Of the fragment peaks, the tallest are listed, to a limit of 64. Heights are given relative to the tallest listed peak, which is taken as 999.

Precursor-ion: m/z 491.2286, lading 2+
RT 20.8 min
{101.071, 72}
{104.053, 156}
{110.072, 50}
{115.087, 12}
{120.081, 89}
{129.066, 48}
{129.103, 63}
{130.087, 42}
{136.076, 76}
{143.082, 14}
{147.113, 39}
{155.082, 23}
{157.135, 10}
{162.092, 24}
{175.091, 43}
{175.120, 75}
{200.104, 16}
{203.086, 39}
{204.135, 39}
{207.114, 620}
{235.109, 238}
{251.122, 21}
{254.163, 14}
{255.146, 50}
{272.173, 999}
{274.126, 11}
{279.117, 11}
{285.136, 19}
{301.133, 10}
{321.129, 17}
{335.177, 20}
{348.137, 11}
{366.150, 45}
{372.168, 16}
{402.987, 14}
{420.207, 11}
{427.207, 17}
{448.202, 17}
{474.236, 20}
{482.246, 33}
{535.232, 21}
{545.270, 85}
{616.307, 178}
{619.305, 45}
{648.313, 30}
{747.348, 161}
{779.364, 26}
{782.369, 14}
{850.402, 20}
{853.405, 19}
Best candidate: SFMAASDPR (0.99)
Molecular formula: C41H64N12O14S
Calculated mass: 980.4386 Da
Mass error: +4.2 ppm
Explained intensity: 77%
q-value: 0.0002
Protein: Large ribosomal subunit protein mL58 (MRPL20, P22354)
Protein positions: 74-82
Protein's organism: Saccharomyces cerevisiae
Measured neutral mass: 980.443 Da
Order taken from the database: S1-F2, S6-D7
Matched peaks:
{101.071, 72} (none)
{104.053, 156} (imm(M))
{110.072, 50} (none)
{115.087, 12} (internal AA-CO)
{120.081, 89} (imm(F))
{129.066, 48} (none)
{129.103, 63} (none)
{130.087, 42} (none)
{136.076, 76} (none)
{143.082, 14} (internal AA)
{147.113, 39} (none)
{155.082, 23} (none)
{157.135, 10} (none)
{162.092, 24} (none)
{175.091, 43} (internal MA-CO)
{175.120, 75} (y1)
{200.104, 16} (none)
{203.086, 39} (internal MA)
{204.135, 39} (none)
{207.114, 620} (a2)
{235.109, 238} (b2)
{251.122, 21} (internal FM-CO)
{254.163, 14} (y2-H2O)
{255.146, 50} (y2-NH3)
{272.173, 999} (y2)
{274.126, 11} (none)
{279.117, 11} (internal FM)
{285.136, 19} (none)
{301.133, 10} (none)
{321.129, 17} (none)
{335.177, 20} (none)
{348.137, 11} (b3-H2O)
{366.150, 45} (b3)
{372.168, 16} (none)
{402.987, 14} (none)
{420.207, 11} (none)
{427.207, 17} (none)
{448.202, 17} (none)
{474.236, 20} (y4)
{482.246, 33} (none)
{535.232, 21} (none)
{545.270, 85} (y5)
{616.307, 178} (y6)
{619.305, 45} (none)
{648.313, 30} (none)
{747.348, 161} (y7)
{779.364, 26} (none)
{782.369, 14} (none)
{850.402, 20} (none)
{853.405, 19} (none)

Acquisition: The sample derives from Saccharomyces cerevisiae. Experimental condition: material: mitochondria; genotype: wild type; method: Orbitrap Exploris 480, DDA positive mode. Digestion was done with trypsin. Dissociation method: HCD.